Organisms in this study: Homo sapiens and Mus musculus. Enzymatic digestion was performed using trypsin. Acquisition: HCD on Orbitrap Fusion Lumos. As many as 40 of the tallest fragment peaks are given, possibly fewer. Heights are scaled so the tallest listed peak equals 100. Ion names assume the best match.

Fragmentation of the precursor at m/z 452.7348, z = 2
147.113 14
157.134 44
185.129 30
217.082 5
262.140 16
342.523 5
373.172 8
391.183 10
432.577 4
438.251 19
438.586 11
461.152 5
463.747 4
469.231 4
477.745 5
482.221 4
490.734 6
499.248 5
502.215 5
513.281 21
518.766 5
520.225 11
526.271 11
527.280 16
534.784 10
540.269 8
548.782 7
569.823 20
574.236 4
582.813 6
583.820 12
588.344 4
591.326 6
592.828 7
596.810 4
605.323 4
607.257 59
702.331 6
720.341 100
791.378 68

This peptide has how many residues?
The peptide is 8 residues long.

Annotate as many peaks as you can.
147.113: y1 +K
262.140: y2 +D
391.183: y3 +E
520.225: y4 +E
607.257: y5 +S
720.341: y6 +L
791.378: y7 +A
185.129: b2 +LA
373.172: y3-H2O
502.215: y4-H2O
702.331: y6-H2O
157.134: a2
217.082: internal-SE
461.152: internal-SEED

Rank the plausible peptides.
- LALSEEDK	0.99

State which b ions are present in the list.
b2.

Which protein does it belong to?
Fatty acyl-CoA reductase 1 (FAR1, Q8WVX9, Homo sapiens), residues 91 to 98; it is shared, with other genes numbering 1.

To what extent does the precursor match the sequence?
Theoretical m/z = 452.7347, thus error = +0.1 ppm.

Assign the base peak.
That peak, m/z 720.341, is y6: the last 6 residues (LSEEDK), charge 1+.